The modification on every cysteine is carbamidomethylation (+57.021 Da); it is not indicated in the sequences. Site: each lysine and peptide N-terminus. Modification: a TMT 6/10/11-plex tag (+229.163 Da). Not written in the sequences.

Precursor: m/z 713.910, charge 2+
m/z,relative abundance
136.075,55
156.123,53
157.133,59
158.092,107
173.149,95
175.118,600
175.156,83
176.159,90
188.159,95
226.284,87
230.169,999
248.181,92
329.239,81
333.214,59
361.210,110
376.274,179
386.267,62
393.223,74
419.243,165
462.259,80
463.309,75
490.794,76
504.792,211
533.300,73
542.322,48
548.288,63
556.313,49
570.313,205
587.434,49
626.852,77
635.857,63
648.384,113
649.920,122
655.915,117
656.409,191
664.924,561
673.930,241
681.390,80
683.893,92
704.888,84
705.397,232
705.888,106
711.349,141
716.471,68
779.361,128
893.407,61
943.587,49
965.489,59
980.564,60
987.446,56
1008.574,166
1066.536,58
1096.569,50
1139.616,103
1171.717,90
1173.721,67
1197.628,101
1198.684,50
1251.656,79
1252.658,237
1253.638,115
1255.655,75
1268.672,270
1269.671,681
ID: KEYEMLR (confidence 0.99)
Modifications: only the fixed ones
Molecular formula: C58[13C]8H109N13[15N]2O17S
Calculated monoisotopic mass: 1425.8056 Da
Intensity explained: 36%
Neutral mass: 1425.805 Da
Fragment ions: 136.075 is immonium Y, 158.092 is y1-NH3, 175.118 is y1, 230.169 is intact tag, 419.243 is y3, 504.792 is b4 2+, 548.288 is y4, 570.313 is b5 2+, 587.434 is b1, 626.852 is b6 2+, 705.397 is parent-NH3 2+, 711.349 is y5, 716.471 is b2, 1008.574 is b4, 1139.616 is b5

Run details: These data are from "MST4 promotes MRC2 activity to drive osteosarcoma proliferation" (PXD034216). The material is from Homo sapiens. Recorded for this sample: strain: SaOS-2; material: osteosarcoma cells; tmt mix: MST4 overexpression and empty vector control, three replicates each. Enzymatic digestion was performed using trypsin. Data were collected with HCD fragmentation on Orbitrap Fusion.